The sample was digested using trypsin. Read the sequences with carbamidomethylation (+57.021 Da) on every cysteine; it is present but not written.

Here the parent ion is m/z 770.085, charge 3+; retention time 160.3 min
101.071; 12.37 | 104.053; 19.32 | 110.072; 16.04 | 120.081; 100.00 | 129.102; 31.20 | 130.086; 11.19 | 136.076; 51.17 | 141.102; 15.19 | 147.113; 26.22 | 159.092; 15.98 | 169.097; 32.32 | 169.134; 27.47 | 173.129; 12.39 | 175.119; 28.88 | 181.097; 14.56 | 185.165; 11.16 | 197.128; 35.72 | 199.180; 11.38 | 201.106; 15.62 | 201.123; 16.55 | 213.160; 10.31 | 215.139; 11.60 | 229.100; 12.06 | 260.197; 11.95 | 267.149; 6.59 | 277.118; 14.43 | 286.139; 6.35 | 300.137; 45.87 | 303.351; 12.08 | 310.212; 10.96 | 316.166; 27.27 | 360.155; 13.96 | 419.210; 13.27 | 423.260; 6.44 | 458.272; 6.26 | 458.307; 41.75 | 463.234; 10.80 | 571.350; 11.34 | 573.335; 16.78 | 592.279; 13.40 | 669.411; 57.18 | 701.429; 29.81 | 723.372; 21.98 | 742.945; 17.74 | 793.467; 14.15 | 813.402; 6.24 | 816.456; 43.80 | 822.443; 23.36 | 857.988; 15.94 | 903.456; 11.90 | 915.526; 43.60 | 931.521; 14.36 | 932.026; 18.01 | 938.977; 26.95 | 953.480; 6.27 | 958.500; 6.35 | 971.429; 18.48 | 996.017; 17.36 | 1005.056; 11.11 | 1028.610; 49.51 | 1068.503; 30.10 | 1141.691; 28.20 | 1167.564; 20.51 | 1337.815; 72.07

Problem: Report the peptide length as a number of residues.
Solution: Residues: 20.

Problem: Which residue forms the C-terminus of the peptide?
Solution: That is arginine (R).

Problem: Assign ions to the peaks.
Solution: 175.119 y1 +R, 458.307 y4 +GII, 573.335 y5 +D, 701.429 y6 +K, 816.456 y7 +D, 915.526 y8 +V, 1028.610 y9 +L, 1141.691 y10 +I, 571.350 y10^2, 1337.815 y12 +PV, 669.411 y12^2, 742.945 y13^2 +F, 793.467 y14^2 +T, 857.988 y15^2 +E, 931.521 y16^2 +F, 1005.056 y17^2 +F, 229.100 b2 +MP, 300.137 b3 +A, 971.429 b8, 1167.564 b10 +PV, 201.106 a2, 141.102 internal-PA-CO, 169.097 internal-PA, 169.134 internal-PV-CO, 185.165 internal-VI-CO, 197.128 internal-PV, 213.160 internal-VI, 277.118 internal-FE, 286.139 internal-DGI, 310.212 internal-PVI, 316.166 internal-PAF, 463.234 internal-PAFF, 592.279 internal-PAFFE, 104.053 immonium M, 120.081 immonium F, 932.026 y16^2 M+1

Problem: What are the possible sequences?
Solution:
* MPAFFETFPVILVDKDGIIR, 99%